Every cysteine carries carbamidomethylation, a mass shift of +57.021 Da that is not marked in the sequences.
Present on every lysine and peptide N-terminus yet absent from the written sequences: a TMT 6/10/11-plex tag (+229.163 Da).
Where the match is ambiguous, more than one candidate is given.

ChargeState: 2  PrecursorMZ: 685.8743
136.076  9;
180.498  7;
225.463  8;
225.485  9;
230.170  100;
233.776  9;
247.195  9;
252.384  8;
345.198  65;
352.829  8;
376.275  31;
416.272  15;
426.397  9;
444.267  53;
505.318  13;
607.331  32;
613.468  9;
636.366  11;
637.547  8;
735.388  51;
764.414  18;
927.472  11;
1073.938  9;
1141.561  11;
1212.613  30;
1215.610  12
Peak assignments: 376.28 [y1 +K], 505.32 [y2 +E], 636.37 [y3 +M], 764.41 [y4 +Q], 927.47 [y5 +Y], 345.20 [b1 +D], 444.27 [b2 +V], 607.33 [b3 +Y], 735.39 [b4 +Q], 416.27 [a2], 136.08 [imm. Y], 230.17 [tag ion]
Candidate: DVYQMEK [0.99]
PTMs: only the fixed ones
Formula: C55[13C]8H101N11[15N]2O18S
Bond coverage: 6 of 6
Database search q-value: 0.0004
Protein match: Protein-tyrosine kinase 2-beta (PTK2B, Q14289)
Organism: Homo sapiens
Order not fixed by the main ion series: none

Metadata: Origin (species): Homo sapiens. The enzyme used for digestion was trypsin.